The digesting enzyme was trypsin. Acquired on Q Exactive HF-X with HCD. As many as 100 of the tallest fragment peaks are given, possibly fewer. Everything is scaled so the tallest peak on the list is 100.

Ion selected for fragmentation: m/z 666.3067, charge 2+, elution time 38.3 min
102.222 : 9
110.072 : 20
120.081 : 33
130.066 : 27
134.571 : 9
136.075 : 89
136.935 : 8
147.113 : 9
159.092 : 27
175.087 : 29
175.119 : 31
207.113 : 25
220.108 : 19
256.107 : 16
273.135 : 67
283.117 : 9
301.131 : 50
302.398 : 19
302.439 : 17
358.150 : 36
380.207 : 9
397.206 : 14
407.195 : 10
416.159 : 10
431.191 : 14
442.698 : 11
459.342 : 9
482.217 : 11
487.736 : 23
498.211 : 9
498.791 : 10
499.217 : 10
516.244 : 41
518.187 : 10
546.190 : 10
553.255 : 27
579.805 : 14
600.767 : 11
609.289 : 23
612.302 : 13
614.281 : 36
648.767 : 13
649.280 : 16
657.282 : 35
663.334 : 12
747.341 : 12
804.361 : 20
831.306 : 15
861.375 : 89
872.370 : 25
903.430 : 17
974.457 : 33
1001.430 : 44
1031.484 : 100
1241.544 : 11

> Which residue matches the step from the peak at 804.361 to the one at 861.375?
Measured gap 57.014 versus residue mass 57.021: a match to glycine (G).

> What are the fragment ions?
y1	175.119
y3	482.217
y4	553.255
y5	747.341
y6	804.361
y7	861.375
y7²⁺	431.191
y8	974.457
y8²⁺	487.736
y9	1031.484
y9²⁺	516.244
y10²⁺	609.289
b2	301.131
b3	358.150
y10-NH3²⁺	600.767
b2-H2O	283.117
a2	273.135
H immonium	110.072
F immonium	120.081
W immonium	159.092

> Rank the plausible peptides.
NWGLGGH[Carbamidomethyl]AFC[Carbamidomethyl]R
Assignment confidence: very likely

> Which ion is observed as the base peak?
m/z 1031.484 is due to y9, that is, the last 9 residues (GLGGHAFCR), charge 1+.

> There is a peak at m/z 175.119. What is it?
The ion observed at m/z 175.119 is y1. It represents the last residue (R), charge 1+.

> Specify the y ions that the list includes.
y1, y3, y4, y5, y6, y7, y8, y9 and y10.